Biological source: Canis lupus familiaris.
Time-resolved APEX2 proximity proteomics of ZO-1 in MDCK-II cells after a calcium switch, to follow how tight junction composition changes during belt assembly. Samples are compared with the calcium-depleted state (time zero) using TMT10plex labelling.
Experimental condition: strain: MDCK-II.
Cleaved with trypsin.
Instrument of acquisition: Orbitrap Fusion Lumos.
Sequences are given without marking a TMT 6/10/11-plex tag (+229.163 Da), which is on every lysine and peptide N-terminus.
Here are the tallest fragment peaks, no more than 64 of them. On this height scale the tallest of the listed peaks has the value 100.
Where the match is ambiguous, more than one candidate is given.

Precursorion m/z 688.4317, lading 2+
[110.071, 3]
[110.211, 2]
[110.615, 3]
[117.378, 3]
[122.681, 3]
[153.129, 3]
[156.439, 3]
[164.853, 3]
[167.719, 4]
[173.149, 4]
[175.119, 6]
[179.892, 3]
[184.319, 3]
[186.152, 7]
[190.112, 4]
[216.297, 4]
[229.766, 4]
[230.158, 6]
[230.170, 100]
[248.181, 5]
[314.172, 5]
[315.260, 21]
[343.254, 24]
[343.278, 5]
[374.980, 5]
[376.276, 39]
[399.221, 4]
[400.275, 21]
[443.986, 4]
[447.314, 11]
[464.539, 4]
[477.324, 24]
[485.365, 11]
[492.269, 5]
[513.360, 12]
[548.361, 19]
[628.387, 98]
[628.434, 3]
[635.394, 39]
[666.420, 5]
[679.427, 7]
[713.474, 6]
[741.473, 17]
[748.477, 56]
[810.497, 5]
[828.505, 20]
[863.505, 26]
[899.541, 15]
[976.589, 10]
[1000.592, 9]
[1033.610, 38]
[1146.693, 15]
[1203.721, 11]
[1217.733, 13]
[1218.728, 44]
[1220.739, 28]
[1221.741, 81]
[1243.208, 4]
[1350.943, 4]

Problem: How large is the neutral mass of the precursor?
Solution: 1374.849 Da, the result of (m/z minus 1.00728) times 2.

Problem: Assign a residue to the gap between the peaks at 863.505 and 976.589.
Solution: Observed 113.084, residue mass 113.084, matched to leucine or isoleucine (L/I).

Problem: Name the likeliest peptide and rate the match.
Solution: LGLDISATK
Chance of being right: 0.99
Other contenders: none close

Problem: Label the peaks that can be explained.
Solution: 230.17 tag ion; 315.26 a_1; 343.25 b_1; 376.28 y_1; 399.22 internal GLDI; 400.28 b_2; 477.32 y_2; 485.37 a_3; 513.36 b_3; 548.36 y_3; 628.39 b_4; 635.39 y_4; 679.43 prec-18^2+; 713.47 a_5; 741.47 b_5; 748.48 y_5; 810.50 b_6-18; 828.51 b_6; 863.51 y_6; 899.54 b_7; 976.59 y_7; 1000.59 b_8; 1033.61 y_8

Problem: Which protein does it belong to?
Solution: Phenylalanine--tRNA ligase beta subunit (FARSB, A0A8C0SAG4), residues 456 to 464 (shared; other genes: 2).